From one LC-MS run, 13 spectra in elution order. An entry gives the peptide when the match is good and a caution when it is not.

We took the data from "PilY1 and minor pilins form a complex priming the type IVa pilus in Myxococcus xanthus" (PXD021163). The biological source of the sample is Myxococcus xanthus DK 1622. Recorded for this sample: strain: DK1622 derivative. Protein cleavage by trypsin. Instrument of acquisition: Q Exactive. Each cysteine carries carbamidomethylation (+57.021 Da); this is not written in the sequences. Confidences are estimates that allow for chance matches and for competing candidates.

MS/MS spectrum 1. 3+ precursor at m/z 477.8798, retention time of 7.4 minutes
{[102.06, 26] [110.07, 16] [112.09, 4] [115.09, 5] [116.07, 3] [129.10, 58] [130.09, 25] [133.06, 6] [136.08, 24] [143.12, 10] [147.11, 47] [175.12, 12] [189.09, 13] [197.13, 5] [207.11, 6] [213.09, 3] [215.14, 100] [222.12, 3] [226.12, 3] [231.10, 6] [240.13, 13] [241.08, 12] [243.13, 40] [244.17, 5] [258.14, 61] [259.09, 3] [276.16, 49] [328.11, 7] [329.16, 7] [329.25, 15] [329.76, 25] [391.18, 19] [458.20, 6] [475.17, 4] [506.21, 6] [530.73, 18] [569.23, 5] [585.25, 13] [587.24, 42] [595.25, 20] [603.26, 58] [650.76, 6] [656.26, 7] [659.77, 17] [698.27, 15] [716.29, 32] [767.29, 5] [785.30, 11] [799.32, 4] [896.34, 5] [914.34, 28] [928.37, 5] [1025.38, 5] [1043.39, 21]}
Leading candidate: LEEEGRDPN[Deamidated]DEK
Estimated probability: 0.99
Chemical formula: C57H90N16O27
Monoisotopic mass: 1430.6161 Da
Species: Myxococcus xanthus
Assigned peaks: y1 (147.11); y2 (276.16); y3 (391.18); y4 (506.21); y5 (603.26); y9^2 (530.73); y10^2 (595.25); y11^2 (659.77); b2 (243.13); y1-H2O (129.10); y1-NH3 (130.09); y2-H2O (258.14); y5-H2O (585.25); y11-H2O^2 (650.76); a2 (215.14); int DP (213.09); int EE-CO (231.10); int EE-H2O (241.08); int EE (259.09); int DPN[Deamidated] (328.11); int GRD (329.16); int EGRD (458.20); Imm-E (102.06); Imm-R-NH3 (112.09)

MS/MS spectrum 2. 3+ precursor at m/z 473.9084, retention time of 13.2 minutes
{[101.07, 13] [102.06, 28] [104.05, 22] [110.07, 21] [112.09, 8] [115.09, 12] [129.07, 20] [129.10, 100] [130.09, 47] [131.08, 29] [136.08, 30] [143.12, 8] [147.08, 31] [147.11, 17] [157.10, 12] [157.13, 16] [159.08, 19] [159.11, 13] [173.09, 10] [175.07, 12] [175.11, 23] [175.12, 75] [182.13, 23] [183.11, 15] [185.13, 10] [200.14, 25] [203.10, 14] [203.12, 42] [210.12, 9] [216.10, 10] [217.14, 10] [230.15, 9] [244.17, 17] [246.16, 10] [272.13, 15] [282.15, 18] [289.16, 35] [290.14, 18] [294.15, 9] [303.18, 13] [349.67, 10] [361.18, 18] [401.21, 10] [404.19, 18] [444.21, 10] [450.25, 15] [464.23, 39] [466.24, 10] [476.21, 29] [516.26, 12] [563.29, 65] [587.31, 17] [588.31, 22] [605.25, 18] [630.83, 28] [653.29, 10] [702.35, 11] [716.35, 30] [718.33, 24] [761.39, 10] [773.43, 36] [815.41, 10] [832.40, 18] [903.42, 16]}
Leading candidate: TTSVKDEAIAN[Deamidated]NR
Estimated probability: 0.65
Alternative assignments: TTSVKDEAIANN[Deamidated]R, 0.35
Species: Myxococcus xanthus
Assigned peaks, taking the likeliest candidate: y1 (175.12); y2 (289.16); y3 (404.19); y5 (588.31); y8 (903.42); y9^2 (516.26); b2 (203.10); b8 (832.40); y2-NH3 (272.13); a2 (175.11); Imm-E (102.06); Imm-R-NH3 (112.09)

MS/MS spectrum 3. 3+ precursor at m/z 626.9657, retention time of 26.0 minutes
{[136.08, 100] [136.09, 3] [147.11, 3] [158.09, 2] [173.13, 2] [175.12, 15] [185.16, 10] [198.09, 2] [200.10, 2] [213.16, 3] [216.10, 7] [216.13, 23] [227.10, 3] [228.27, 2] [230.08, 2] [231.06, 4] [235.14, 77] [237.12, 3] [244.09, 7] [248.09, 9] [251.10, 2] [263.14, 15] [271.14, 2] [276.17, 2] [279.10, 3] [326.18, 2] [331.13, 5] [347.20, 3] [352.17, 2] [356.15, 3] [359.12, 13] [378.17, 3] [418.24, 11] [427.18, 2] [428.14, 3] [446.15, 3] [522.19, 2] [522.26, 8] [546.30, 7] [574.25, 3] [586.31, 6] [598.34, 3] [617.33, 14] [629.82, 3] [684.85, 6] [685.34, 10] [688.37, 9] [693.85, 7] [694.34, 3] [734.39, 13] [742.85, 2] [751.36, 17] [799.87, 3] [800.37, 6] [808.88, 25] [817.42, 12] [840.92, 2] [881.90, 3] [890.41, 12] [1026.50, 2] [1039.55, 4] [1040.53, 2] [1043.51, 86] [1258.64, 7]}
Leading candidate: VYDN[Deamidated]QSKPEEAAQAATR
Estimated probability: 0.95
Alternative assignments: VYDNQ[Deamidated]SKPEEAAQAATR, 0.05
Chemical formula: C78H123N23O31
Monoisotopic mass: 1877.8755 Da
Species: Myxococcus xanthus
Assigned peaks, taking the likeliest candidate: y1 (175.12); y2 (276.17); y3 (347.20); y4 (418.24); y5 (546.30); y6 (617.33); y7 (688.37); y8 (817.42); y10 (1043.51); y10^2 (522.26); y11^2 (586.31); y12 (1258.64); y12^2 (629.82); y13^2 (693.85); y14^2 (751.36); y15^2 (808.88); y16^2 (890.41); b2 (263.14); b3 (378.17); y1-NH3 (158.09); y13-H2O^2 (684.85); y13-NH3^2 (685.34); y14-NH3^2 (742.85); y15-H2O^2 (799.87); y15-NH3^2 (800.37); y16-NH3^2 (881.90); a2 (235.14); int QS-H2O (198.09); int AQ (200.10); int QS (216.10); int SK (216.13); int PE (227.10); int DN[Deamidated] (231.06); int N[Deamidated]Q (244.09); int YD-CO (251.10); int AAQ (271.14); int YD (279.10); int PEE (356.15); int DN[Deamidated]Q (359.12); int PEEA (427.18); int DN[Deamidated]QS (446.15); Imm-Y (136.08)

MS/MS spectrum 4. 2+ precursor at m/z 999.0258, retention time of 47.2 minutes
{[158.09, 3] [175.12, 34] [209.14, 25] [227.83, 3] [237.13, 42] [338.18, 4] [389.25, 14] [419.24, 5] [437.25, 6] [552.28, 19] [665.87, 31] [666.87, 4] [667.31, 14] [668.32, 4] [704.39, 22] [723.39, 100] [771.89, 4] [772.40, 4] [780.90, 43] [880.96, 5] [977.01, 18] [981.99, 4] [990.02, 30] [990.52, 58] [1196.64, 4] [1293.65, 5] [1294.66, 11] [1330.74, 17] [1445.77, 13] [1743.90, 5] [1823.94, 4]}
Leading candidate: HVTVN[Deamidated]DLSVGRNVSETIR
Estimated probability: 0.90
Chemical formula: C83H141N27O30
Monoisotopic mass: 1996.0338 Da
Species: Myxococcus xanthus
Assigned peaks: y1 (175.12); y3 (389.25); y6 (704.39); y12 (1330.74); y12^2 (665.87); y13 (1445.77); y13^2 (723.39); y14^2 (780.90); y16^2 (880.96); b2 (237.13); b3 (338.18); b4 (437.25); b5 (552.28); b6 (667.31); b12 (1293.65); y1-NH3 (158.09); y16-NH3 (1743.90); b4-H2O (419.24); a2 (209.14); p-H2O^2 (990.02); p-NH3^2 (990.52)

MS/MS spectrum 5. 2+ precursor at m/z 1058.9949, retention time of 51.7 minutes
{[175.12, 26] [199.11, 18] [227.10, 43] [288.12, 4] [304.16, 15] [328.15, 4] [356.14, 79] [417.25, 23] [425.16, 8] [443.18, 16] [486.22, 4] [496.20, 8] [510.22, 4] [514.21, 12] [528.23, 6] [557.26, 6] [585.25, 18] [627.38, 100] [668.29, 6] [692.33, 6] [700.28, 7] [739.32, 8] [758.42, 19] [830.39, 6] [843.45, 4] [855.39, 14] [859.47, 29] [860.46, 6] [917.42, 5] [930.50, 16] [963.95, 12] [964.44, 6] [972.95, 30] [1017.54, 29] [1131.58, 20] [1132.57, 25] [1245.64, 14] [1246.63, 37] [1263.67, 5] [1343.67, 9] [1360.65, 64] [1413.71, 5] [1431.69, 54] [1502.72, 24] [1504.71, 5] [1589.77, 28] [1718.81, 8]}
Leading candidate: ATPEESAAN[Deamidated]NNSATMPILER
Estimated probability: 0.35
Alternative assignments: ATPEESAANNN[Deamidated]SATMPILER, 0.35; ATPEESAANN[Deamidated]NSATMPILER, 0.30
Species: Myxococcus xanthus
Assigned peaks, taking the likeliest candidate: y1 (175.12); y2 (304.16); y3 (417.25); y5 (627.38); y6 (758.42); y7 (859.47); y8 (930.50); y9 (1017.54); y10 (1131.58); y11 (1245.64); y12 (1360.65); y13 (1431.69); y14 (1502.72); y15 (1589.77); y16 (1718.81); y18^2 (972.95); b5 (528.23); y18-H2O^2 (963.95); y18-NH3^2 (964.44); b5-H2O (510.22); b7-H2O (668.29); b8-H2O (739.32); int TP (199.11); int PE (227.10); int ESA (288.12); int TPE (328.15); int PEE (356.14); int PEES (443.18); int PEESA (514.21); int PEESAA (585.25)

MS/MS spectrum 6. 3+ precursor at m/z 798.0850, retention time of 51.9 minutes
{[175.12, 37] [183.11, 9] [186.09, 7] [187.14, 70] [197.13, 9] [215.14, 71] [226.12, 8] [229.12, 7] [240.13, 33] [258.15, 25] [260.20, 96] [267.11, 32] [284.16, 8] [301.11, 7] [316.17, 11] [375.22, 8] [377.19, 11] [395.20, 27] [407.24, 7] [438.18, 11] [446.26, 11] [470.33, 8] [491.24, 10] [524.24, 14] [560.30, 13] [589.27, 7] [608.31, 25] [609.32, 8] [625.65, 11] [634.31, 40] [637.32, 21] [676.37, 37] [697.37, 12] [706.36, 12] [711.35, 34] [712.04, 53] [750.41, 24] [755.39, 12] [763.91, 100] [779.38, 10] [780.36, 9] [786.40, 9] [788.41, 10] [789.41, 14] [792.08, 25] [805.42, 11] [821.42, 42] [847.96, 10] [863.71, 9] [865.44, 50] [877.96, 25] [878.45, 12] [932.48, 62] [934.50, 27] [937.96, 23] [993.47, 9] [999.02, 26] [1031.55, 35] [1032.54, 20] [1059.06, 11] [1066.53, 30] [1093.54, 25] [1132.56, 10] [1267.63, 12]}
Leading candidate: KEHELIN[Deamidated]NREFGLLHNADLK selected as M+1
Estimated probability: 0.90
Chemical formula: C105H167N31O33
Monoisotopic mass: 2390.2343 Da
Species: Myxococcus xanthus
Assigned peaks: y2 (260.20); y3 (375.22); y4 (446.26); y5 (560.30); y6 (697.37); y13^2 (763.91); y14^2 (821.42); y15^2 (877.96); y16^2 (934.50); y17^2 (999.02); y18^3 (712.04); b2 (258.15); b3 (395.20); b4 (524.24); b5 (637.32); b6 (750.41); b7 (865.44); b11^2 (706.36); b14^2 (847.96); b18^2 (1066.53); y13-NH3^2 (755.39); y18-NH3^2 (1059.06); b2-H2O (240.13); b3-H2O (377.19); p-NH3^3 (792.08); int NA (186.09); int IN[Deamidated] (229.12); int EH (267.11); int NAD (301.11)

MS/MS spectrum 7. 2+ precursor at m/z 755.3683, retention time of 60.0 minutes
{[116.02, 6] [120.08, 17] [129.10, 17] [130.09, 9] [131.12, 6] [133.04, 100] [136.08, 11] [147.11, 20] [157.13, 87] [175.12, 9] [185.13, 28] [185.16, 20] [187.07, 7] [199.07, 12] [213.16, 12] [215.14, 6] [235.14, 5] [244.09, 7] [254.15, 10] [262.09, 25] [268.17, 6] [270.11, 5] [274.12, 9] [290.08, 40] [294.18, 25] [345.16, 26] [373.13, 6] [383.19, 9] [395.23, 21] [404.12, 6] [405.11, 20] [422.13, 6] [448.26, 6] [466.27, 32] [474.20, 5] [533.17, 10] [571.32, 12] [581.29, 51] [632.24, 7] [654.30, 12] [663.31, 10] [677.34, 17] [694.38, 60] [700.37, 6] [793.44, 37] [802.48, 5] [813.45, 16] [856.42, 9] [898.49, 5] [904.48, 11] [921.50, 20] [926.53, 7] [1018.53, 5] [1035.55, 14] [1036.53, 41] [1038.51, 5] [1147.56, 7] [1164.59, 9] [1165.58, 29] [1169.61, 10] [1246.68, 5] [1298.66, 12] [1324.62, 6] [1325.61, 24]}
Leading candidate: ALCEN[Deamidated]QVIDATFK
Estimated probability: 0.98
Chemical formula: C65H104N16O23S
Monoisotopic mass: 1508.7181 Da
Species: Myxococcus xanthus
Assigned peaks: y1 (147.11); y2 (294.18); y3 (395.23); y4 (466.27); y5 (581.29); y6 (694.38); y7 (793.44); y8 (921.50); y9 (1036.53); y10 (1165.58); y11 (1325.61); y11^2 (663.31); b2 (185.13); b3 (345.16); b4 (474.20); y1-H2O (129.10); y1-NH3 (130.09); y4-H2O (448.26); y8-NH3 (904.48); y9-H2O (1018.53); y10-H2O (1147.56); y11-H2O^2 (654.30); a2 (157.13); int VI-CO (185.16); int DA (187.07); int VI (213.16); int N[Deamidated]Q (244.09); int CE-CO (262.09); int LC (274.12); int CE (290.08); int EN[Deamidated]Q (373.13); int CEN[Deamidated] (405.11); int CEN[Deamidated]Q (533.17); Imm-F (120.08); Imm-C(cam) (133.04)

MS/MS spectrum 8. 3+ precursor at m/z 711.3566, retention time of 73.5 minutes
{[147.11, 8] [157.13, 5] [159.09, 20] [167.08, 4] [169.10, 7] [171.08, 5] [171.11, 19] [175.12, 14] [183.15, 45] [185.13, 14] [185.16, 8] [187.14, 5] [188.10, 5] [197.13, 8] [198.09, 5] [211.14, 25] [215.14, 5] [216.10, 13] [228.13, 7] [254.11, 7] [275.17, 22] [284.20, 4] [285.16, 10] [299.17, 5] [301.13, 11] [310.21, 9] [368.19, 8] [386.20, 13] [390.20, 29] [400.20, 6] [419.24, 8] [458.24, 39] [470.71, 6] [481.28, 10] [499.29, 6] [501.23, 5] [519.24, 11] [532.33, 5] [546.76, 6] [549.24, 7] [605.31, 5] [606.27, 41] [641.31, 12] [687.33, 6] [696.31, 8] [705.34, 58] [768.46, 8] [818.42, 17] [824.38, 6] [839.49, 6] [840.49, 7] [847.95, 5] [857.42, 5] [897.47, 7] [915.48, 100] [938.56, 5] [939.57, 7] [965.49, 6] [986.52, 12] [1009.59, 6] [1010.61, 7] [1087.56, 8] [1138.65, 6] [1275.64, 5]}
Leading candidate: GLNTLDGWSTTAPIVSEN[Deamidated]GAK
Estimated probability: 0.99
Chemical formula: C92H146N24O34
Monoisotopic mass: 2131.0433 Da
Species: Myxococcus xanthus
Assigned peaks: y1 (147.11); y3 (275.17); y4 (390.20); y5 (519.24); y6 (606.27); y7 (705.34); y8 (818.42); y9 (915.48); y9^2 (458.24); y10 (986.52); y11 (1087.56); y13 (1275.64); b2 (171.11); b3 (285.16); b4 (386.20); b5 (499.29); b8 (857.42); y5-H2O (501.23); y7-H2O (687.33); y9-H2O (897.47); b4-H2O (368.19); b5-H2O (481.28); int AP (169.10); int PI-CO (183.15); int TL-CO (187.14); int NT-CO (188.10); int TL-H2O (197.13); int NT-H2O (198.09); int PI (211.14); int TL (215.14); int NT (216.10); int LN (228.13); int PIV (310.21); int PIVSEN[Deamidated] (641.31); Imm-W (159.09)

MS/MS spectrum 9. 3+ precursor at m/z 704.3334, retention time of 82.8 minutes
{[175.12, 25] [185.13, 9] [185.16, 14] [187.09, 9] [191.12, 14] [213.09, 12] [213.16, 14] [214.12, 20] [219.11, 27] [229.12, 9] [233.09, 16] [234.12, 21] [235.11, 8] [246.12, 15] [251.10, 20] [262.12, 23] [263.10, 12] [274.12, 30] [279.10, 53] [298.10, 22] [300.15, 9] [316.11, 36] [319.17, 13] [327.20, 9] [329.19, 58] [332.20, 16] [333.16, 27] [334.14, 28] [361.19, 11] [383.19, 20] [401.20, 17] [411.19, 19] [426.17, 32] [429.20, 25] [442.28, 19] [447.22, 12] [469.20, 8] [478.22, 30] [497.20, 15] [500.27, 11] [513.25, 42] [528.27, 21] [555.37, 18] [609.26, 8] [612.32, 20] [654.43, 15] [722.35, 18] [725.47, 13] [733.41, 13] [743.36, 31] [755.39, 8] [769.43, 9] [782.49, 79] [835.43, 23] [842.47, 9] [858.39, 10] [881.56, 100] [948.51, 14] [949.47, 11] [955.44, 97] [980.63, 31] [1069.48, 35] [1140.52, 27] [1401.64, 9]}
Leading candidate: YDFALVNFANPDMVGHSGR selected as M+1
Estimated probability: 0.99
Chemical formula: C94H136N26O28S
Monoisotopic mass: 2108.9738 Da
Species: Myxococcus xanthus
Assigned peaks: y1 (175.12); y3 (319.17); y5 (513.25); y6 (612.32); y7 (743.36); y8 (858.39); y9 (955.44); y9^2 (478.22); y10 (1069.48); y11 (1140.52); y13 (1401.64); b2 (279.10); b3 (426.17); b4 (497.20); a2 (251.10); a4 (469.20); int LVN (327.20); int FAL (332.20); int NFA (333.16); int DFA (334.14); int VNF (361.19); int DFAL (447.22)

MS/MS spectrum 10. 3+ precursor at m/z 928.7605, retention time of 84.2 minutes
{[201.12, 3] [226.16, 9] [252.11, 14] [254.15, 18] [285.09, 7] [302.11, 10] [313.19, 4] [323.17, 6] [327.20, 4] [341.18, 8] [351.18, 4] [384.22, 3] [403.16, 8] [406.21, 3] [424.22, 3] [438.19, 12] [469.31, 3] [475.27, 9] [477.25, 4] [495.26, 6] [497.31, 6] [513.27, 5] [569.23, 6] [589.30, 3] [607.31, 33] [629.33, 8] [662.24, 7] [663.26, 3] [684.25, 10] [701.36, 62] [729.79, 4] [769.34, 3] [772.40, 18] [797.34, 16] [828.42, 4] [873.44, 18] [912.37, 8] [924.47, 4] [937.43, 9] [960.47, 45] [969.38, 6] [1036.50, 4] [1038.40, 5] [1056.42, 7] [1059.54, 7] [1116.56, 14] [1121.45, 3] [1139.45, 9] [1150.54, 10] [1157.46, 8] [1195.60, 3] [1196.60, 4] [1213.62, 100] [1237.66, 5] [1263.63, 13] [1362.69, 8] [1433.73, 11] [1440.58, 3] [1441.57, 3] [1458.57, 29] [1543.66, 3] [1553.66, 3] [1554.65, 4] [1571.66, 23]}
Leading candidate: NHWMDLN[Deamidated]GSTWDIPGVSTAPEAGATR
Estimated probability: 0.99
Chemical formula: C120H178N34O41S
Monoisotopic mass: 2783.2609 Da
Species: Myxococcus xanthus
Assigned peaks: y5 (475.27); y7 (701.36); y7^2 (351.18); y8 (772.40); y9 (873.44); y10 (960.47); y11 (1059.54); y12 (1116.56); y13 (1213.62); y13^2 (607.31); b2 (252.11); b3 (438.19); b4 (569.23); b6 (797.34); b7 (912.37); b8 (969.38); b9 (1056.42); b10 (1157.46); b12 (1458.57); b12^2 (729.79); b13 (1571.66); y13-H2O (1195.60); y13-NH3 (1196.60); b9-H2O (1038.40); b10-H2O (1139.45); b13-H2O (1553.66); a6 (769.34); a13 (1543.66); int PGV (254.15); int WD (302.11); int PGVS (341.18); int TWD (403.16); int PGVSTA (513.27); b13-H2O 13C (1554.65)

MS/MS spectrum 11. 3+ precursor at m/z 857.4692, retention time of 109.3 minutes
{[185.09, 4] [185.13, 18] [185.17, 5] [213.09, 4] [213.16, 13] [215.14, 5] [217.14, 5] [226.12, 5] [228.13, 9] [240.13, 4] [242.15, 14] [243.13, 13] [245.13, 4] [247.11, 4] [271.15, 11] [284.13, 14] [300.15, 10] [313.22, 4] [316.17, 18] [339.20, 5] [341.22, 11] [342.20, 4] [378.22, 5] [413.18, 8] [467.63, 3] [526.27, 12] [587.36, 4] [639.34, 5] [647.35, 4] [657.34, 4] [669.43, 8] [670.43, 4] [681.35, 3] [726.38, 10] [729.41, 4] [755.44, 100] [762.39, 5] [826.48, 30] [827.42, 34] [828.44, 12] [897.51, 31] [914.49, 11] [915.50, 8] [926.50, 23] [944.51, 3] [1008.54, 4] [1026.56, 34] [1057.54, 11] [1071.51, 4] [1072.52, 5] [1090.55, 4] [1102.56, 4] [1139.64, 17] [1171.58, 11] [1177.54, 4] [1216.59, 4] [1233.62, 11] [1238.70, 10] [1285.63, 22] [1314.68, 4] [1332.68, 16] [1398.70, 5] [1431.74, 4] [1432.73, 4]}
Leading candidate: AGIVSTSLGGAN[Deamidated]GFVVLEAAPAAVLER
Estimated probability: 0.85
Chemical formula: C114H188N30O37
Monoisotopic mass: 2569.3752 Da
Species: Myxococcus xanthus
Assigned peaks: y5 (587.36); y7 (755.44); y7^2 (378.22); y8 (826.48); y9 (897.51); y10 (1026.56); y11 (1139.64); y12 (1238.70); b3 (242.15); b4 (341.22); b8 (729.41); b11 (914.49); b14 (1233.62); b15 (1332.68); b16 (1431.74); y10-H2O (1008.54); b14-NH3 (1216.59); b15-H2O (1314.68); a4 (313.22); int IV-CO (185.17); int IV (213.16); int LE-CO (215.14); int LGG (228.13); int AAP (240.13); int LE (243.13); int PAAV (339.20); int VLE (342.20)

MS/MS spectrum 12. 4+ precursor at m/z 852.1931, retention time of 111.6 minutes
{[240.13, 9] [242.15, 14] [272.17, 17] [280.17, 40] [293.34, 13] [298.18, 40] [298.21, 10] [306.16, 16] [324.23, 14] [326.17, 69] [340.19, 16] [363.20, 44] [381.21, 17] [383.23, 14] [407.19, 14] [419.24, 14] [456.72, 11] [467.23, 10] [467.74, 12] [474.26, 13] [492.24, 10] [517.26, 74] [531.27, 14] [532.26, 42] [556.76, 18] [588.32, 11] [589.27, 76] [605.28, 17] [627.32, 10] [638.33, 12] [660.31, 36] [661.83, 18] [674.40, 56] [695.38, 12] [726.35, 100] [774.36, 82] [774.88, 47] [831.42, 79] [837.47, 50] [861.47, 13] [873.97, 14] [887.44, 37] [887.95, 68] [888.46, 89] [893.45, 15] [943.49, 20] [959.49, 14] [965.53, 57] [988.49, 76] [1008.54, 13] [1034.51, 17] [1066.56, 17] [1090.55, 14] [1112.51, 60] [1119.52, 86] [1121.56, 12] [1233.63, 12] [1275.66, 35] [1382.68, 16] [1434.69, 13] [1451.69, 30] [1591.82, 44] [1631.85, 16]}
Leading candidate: RGEFDAHVAEPLEPLLPVTTLMTLNAGPEMR selected as M+1
Estimated probability: 0.99
Chemical formula: C150H242N40O46S2
Monoisotopic mass: 3403.7268 Da
Species: Myxococcus xanthus
Assigned peaks: y2 (306.16); y4 (532.26); y5 (589.27); y6 (660.31); y7 (774.36); y8 (887.44); y9 (988.49); y10 (1119.52); y13 (1434.69); b5 (605.28); b7^2 (407.19); b8^2 (456.72); b9^2 (492.24); b10 (1112.51); b10^2 (556.76); b12^2 (661.83); b13 (1451.69); b13^2 (726.35); b14^2 (774.88); b15^2 (831.42); b16^2 (887.95); int PVT-H2O (280.17); int PVT (298.18); int EPL (340.19); b16^2 13C (888.46)

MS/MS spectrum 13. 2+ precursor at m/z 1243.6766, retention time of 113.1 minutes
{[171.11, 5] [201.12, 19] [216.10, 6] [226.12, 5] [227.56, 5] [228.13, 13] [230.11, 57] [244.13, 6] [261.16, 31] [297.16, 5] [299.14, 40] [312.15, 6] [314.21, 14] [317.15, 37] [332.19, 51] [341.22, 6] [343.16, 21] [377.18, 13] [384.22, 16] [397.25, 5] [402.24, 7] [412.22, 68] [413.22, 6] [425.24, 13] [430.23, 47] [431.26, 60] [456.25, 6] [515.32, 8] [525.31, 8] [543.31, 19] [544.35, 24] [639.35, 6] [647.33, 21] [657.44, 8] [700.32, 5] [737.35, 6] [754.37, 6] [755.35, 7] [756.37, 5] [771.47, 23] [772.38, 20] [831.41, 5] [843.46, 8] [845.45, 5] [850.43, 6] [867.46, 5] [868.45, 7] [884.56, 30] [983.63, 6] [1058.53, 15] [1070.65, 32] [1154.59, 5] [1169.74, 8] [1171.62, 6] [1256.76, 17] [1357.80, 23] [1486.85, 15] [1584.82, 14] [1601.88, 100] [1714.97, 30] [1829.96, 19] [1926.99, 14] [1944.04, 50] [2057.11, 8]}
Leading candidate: TQSLINDIN[Deamidated]ETSVSVLNLIVANK
Estimated probability: 0.99
Chemical formula: C107H184N28O39
Monoisotopic mass: 2485.3275 Da
Species: Myxococcus xanthus
Assigned peaks: y2 (261.16); y3 (332.19); y4 (431.26); y5 (544.35); y6 (657.44); y7 (771.47); y8 (884.56); y9 (983.63); y10 (1070.65); y11 (1169.74); y12 (1256.76); y13 (1357.80); y14 (1486.85); y15 (1601.88); y16 (1714.97); y17 (1829.96); y18 (1944.04); y19 (2057.11); b2 (230.11); b3 (317.15); b4 (430.23); b5 (543.31); b7 (772.38); y2-NH3 (244.13); y15-NH3 (1584.82); y18-NH3 (1926.99); b3-H2O (299.14); b4-H2O (412.22); b5-H2O (525.31); b6-H2O (639.35); b7-H2O (754.37); b7-NH3 (755.35); b8-H2O (867.46); b8-NH3 (868.45); a4 (402.24); a5 (515.32); int VA (171.11); int SL (201.12); int QS (216.10); int IN (228.13); int SLI (314.21); int LIN (341.22); int IND (343.16); int LIND (456.25)